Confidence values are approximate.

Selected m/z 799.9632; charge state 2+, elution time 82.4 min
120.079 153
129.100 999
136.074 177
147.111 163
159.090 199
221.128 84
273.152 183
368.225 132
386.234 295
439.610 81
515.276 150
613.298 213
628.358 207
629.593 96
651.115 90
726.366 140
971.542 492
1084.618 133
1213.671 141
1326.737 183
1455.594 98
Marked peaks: y1+ = 147.11, y8+ = 971.54, y9+ = 1084.62, y10+ = 1213.67, y11+ = 1326.74, b3+ = 273.15, b4+ = 386.23, b5+ = 515.28, b6+ = 628.36, y1-H2O+ = 129.10, b4-H2O+ = 368.23, imm(W) = 159.09
Sequence: SGKIELPLWTDIVK (probable, 90%)
Error: +2.4 ppm | Matched intensity: 74% | Bonds covered: 5 of 13 | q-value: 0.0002

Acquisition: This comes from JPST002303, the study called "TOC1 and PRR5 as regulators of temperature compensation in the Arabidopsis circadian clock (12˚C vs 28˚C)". Source species: Arabidopsis thaliana. Digested with trypsin. The measurements used Orbitrap Exploris 480 as the mass spectrometer and HCD for fragmentation.